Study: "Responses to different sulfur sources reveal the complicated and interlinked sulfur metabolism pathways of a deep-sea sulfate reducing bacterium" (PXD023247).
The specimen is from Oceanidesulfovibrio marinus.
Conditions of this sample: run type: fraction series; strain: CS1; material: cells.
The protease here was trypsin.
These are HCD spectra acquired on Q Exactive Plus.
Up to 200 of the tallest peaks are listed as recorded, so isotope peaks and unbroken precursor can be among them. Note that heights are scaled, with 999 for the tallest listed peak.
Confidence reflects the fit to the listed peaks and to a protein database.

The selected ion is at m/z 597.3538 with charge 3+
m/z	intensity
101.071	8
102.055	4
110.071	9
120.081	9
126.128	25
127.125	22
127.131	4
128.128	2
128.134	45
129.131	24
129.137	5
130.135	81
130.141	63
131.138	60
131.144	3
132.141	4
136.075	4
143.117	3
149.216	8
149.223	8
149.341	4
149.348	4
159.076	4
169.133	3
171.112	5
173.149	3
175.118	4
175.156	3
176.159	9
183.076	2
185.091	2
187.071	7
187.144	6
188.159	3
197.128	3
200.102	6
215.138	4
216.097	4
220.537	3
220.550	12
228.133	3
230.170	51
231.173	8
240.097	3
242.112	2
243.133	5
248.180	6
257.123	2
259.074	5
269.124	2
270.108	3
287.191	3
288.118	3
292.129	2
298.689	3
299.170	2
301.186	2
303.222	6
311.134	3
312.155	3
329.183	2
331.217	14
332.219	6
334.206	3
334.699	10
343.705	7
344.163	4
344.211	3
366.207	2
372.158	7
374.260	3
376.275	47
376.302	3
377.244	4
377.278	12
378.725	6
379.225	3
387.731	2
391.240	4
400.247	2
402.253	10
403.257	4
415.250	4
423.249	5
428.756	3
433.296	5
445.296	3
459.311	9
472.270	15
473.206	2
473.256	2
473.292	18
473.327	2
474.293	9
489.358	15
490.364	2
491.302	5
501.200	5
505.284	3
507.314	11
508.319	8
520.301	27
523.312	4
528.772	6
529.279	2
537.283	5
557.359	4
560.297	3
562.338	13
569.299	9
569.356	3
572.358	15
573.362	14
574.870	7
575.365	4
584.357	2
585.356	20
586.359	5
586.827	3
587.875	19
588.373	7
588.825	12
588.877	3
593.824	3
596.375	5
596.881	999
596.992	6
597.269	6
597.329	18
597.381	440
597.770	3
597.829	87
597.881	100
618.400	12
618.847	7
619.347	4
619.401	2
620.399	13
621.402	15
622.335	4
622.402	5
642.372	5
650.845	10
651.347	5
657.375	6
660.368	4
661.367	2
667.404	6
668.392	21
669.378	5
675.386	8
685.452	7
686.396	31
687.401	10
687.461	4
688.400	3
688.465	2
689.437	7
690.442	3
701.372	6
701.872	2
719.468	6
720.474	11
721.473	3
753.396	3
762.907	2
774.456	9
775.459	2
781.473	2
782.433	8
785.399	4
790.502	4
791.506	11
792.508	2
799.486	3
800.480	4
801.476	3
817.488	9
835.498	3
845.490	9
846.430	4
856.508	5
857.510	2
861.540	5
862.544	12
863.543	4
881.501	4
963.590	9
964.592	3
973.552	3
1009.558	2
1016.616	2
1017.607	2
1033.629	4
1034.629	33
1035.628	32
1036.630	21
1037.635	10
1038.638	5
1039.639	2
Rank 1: [TMT6plex]-TSGLSVAQQAELK[TMT6plex]
Match probability: 99%
Modified residues: a TMT 6/10/11-plex tag on the N-terminus and a TMT 6/10/11-plex tag on K13
Formula: C72[13C]8H138N18[15N]2O25
Calculated mass: 1789.0351 Da
Precursor mass error: +2.5 ppm
Matched intensity: 18%
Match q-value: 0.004
Neutral mass: 1789.040 Da
Order taken from the database: S2-S5
What each peak is: {"101.07": "Q immonium", "102.06": "E immonium", "126.13": "reporter", "127.13": "reporter", "127.13": "reporter", "128.13": "reporter", "128.13": "reporter", "129.13": "reporter", "129.14": "reporter", "130.14": "reporter", "130.14": "reporter", "131.14": "reporter", "131.14": "reporter", "132.14": "reporter 13C", "230.17": "whole tag", "231.17": "whole tag 13C", "303.22": "a1", "331.22": "b1", "332.22": "b1 13C", "376.28": "y1", "377.28": "y1 13C", "400.25": "y5-H2O(2+)", "489.36": "y2", "490.36": "y2 13C", "618.40": "y3", "619.40": "y3 13C", "657.38": "b5-H2O", "675.39": "b5", "689.44": "y4", "690.44": "y4 13C", "774.46": "b6", "775.46": "b6 13C", "799.49": "y5-H2O", "817.49": "y5", "845.49": "b7", "973.55": "b8"}